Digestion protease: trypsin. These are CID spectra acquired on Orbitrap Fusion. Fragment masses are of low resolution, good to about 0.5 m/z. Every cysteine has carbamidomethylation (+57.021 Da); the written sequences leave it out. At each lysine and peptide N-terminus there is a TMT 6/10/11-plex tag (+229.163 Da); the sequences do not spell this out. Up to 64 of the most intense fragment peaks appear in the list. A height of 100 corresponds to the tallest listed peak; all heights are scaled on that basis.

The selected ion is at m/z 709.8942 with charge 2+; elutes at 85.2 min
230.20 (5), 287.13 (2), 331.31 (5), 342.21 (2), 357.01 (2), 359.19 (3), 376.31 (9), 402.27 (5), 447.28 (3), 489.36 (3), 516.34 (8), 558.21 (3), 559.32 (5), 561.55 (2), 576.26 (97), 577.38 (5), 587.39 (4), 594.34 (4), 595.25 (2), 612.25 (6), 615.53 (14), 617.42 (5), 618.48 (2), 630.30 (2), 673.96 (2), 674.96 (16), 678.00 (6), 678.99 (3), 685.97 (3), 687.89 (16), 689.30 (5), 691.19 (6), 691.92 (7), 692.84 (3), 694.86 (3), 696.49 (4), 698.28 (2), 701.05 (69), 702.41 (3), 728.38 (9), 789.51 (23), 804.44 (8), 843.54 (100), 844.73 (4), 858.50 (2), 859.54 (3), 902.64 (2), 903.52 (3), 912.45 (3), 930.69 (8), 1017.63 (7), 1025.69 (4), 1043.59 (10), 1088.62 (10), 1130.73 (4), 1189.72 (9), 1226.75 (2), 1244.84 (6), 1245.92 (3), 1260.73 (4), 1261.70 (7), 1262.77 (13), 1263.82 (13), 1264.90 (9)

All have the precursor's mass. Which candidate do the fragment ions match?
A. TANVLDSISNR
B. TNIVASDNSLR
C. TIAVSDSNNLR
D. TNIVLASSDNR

Which one? A, TANVLDSISNR. Matches (b and y ions) = 18 for A, 8 for B, 9 for C and 5 for D.

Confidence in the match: 99%
Annotation: 843.54 = b6, 576.26 = y5, 701.05 = precursor-18^2+, 615.53 = b4, 1043.59 = b8, 1088.62 = y10, 376.31 = y3, 728.38 = b5, 516.34 = b3, 804.44 = y7, 930.69 = b7, 1017.63 = y9, 1244.84 = b10, 559.32 = y5-17, 402.27 = b2, 577.38 = y5 13C, 331.31 = b1, 1025.69 = b8-18, 587.39 = a4, 1130.73 = b9, 844.73 = b6 13C, 912.45 = b7-18, 489.36 = y4, 903.52 = y8, 359.19 = y3-17, 1245.92 = b10 13C, 1226.75 = b10-18